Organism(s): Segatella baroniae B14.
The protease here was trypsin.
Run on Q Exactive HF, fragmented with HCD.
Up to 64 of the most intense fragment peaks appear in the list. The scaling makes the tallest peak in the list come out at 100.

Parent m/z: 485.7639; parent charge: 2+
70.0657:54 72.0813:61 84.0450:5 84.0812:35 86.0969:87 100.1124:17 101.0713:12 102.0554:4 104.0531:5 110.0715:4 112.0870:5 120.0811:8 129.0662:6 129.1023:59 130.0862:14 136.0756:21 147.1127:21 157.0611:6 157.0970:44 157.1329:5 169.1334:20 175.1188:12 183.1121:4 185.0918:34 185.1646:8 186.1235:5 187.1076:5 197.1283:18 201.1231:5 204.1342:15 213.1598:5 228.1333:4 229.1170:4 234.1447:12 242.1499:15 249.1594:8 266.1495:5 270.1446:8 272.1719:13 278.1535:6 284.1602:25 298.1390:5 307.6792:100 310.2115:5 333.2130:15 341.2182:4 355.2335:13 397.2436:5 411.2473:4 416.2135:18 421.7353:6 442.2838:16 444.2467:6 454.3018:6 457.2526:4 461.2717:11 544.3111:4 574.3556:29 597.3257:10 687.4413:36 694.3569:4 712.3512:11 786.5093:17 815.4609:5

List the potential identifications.
GALDWRPR (0.99)

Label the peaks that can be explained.
y1	175.1188
y2	272.1719
y4(2+)	307.6792
y6(2+)	421.7353
y7(2+)	457.2526
b2	129.0662
b3	242.1499
y3-17	411.2473
y4-17	597.3257
y5-17	712.3512
a2	101.0713
imm. P	70.0657
imm. L/I	86.0969
imm. R-17	112.0870
Probable co-eluting peptide: SPVIIQVSK [z=2] - y1 147.1127, b2 185.0918, y2 234.1447, b3 284.1602, y3 333.2130, b4 397.2436, y4 461.2717, y5 574.3556, y6 687.4413, y7 786.5093